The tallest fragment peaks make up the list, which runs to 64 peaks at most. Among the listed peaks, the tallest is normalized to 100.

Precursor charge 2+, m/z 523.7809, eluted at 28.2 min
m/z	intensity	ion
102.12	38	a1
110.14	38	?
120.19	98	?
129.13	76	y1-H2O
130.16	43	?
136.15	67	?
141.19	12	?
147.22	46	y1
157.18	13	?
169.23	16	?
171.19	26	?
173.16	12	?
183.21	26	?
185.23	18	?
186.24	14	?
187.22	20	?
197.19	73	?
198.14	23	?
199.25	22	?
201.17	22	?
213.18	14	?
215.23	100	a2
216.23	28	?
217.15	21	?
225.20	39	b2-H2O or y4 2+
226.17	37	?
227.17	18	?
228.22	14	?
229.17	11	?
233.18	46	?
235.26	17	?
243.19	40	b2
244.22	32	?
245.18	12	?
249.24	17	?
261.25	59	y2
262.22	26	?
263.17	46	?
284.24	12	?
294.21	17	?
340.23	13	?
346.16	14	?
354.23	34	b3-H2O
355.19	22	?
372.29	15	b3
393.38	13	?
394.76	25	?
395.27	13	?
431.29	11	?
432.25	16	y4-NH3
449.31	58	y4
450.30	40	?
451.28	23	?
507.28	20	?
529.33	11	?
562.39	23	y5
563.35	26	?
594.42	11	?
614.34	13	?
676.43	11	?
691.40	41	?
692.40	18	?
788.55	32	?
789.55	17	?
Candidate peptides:
1) ELELIGMNK (98%)
Chemical formula: C45H79N11O15S
Error: -0.5 ppm
Matched intensity: 30%
Bond coverage: 6 of 8
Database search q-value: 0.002
Residues whose order the peaks leave open: E1-L2, G6-M7

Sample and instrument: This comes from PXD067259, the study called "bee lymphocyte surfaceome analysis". The specimen is from Apis mellifera. Conditions of this sample: material: hemocytes; extract: cell-surface tryptic shaving peptides. The digestion used trypsin. Spectra were recorded on Orbitrap Exploris 240 using HCD fragmentation. Fragment masses are of low resolution, good to about 0.5 m/z.